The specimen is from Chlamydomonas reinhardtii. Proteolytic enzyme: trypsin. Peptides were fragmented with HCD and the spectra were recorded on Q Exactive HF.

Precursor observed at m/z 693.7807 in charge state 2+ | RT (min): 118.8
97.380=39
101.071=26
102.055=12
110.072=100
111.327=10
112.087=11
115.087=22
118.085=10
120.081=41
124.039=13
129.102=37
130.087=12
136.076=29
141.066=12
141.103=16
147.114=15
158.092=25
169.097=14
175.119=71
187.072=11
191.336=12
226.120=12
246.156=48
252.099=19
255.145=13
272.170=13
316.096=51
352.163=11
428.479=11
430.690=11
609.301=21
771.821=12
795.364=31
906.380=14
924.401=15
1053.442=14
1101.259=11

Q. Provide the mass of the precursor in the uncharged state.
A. Using (m/z − 1.00728) × 2, the mass is 1385.547 Da.

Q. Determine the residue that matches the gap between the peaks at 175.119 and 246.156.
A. They sit 71.037 apart, and that matches alanine (A) (residue mass 71.037).

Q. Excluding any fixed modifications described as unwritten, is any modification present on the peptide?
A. Yes. To be listed: oxidation on M3.

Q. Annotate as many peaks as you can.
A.
- a1, 102.055
- immonium R-NH3, 112.087
- immonium F, 120.081
- y1-NH3, 158.092
- y1, 175.119
- b2, 187.072
- y2, 246.156
- b3-H2O, 316.096
- y5, 609.301
- y7, 795.364
- y8, 924.401
- y9, 1053.442

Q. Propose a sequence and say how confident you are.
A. EGM(+15.99)EEGEFSEAR (99%)

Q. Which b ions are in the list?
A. b2.

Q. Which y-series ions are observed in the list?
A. y1, y2, y5, y7, y8 and y9.

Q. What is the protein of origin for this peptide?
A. Tubulin alpha-2 chain (TUBA2, P09205), residues 411 to 422; it is shared, with other genes numbering 1.